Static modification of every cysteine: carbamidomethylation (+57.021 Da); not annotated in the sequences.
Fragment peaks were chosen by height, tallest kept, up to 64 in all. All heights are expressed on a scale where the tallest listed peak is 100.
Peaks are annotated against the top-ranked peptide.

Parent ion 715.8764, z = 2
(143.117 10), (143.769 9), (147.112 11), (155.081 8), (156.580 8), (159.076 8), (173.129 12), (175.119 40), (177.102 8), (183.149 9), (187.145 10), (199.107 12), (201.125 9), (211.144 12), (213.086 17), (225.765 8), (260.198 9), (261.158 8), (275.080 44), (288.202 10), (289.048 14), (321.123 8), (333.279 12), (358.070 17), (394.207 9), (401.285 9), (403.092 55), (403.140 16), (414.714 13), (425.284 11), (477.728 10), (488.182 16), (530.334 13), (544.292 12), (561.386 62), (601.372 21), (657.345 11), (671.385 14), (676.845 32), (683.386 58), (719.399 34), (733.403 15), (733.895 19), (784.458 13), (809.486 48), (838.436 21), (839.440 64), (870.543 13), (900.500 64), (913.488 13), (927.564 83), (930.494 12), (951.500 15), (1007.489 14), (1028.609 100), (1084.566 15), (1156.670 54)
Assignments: 175.12 y(1) +R, 288.20 y(2) +L, 401.29 y(3) +I, 530.33 y(4) +E, 601.37 y(5) +A, 870.54 y(8) +GVI, 927.56 y(9) +G, 1028.61 y(10) +T, 1156.67 y(11) +Q, 275.08 b(2) +NC, 403.14 b(3) +Q
Candidates: {"NCQTGGVIAEILR": "very high"}
Modifications: only the fixed ones | Explained intensity: 32% | Source protein: Nucleolar protein 56 (NOP56, O00567) | Residues: 111-123 | Species: Homo sapiens | Observed mass: 1429.738 Da

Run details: The biological material was derived from Homo sapiens. Sample details: strain: NB4; material: cells; medium: RPMI-1640; method: label-free nanoLC-MS/MS, Q Exactive, Top10 HCD. Fragmentation used: HCD.